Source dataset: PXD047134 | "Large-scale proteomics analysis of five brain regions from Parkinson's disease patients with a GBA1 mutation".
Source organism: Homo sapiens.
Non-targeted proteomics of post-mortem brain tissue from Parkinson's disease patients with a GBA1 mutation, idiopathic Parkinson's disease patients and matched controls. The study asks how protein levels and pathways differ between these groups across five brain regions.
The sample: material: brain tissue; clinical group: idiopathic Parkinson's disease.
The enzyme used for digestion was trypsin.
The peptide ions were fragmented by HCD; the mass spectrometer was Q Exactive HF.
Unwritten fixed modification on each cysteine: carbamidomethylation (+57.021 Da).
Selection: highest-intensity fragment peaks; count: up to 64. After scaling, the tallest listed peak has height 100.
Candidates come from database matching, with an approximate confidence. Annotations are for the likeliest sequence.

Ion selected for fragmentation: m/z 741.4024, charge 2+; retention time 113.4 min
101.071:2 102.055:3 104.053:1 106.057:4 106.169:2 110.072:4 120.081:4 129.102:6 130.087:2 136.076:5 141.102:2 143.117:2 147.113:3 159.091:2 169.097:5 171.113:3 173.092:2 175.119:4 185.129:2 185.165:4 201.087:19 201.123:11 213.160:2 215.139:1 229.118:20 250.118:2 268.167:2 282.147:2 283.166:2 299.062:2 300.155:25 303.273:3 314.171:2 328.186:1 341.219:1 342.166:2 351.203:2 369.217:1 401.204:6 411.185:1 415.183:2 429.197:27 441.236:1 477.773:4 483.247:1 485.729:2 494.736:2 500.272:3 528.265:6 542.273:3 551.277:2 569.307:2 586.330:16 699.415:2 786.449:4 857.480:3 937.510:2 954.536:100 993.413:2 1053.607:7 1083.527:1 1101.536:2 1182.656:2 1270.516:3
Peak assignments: 954.54 y9 | 429.20 b4 | 300.16 b3 | 229.12 b2 | 201.09 int AE | 586.33 y5 | 201.12 a2 | 1053.61 y10 | 528.27 b5 | 401.20 a4 | 169.10 int PA | 477.77 y9²⁺ | 175.12 y1 | 786.45 y7 | 500.27 a5 | 102.06 E immonium | 857.48 y8 | 699.42 y6 | 268.17 int VPA | 173.09 int AE-CO | 937.51 y9-NH3 | 141.10 int PA-CO | 185.13 int LA | 569.31 y5-NH3 | 1182.66 y11 | 282.15 b3-H2O | 314.17 int LAE | 411.19 b4-H2O
Leading candidate: DLAEVPASIPVNTR
Match probability: 99%
Formula: C64H108N18O22 | Matched intensity: 77% | Bonds covered: 9 of 13 | Protein match: Leucine-rich repeat-containing protein 4B (LRRC4B, Q9NT99) | Residues: 76-89 | Observed mass: 1480.790 Da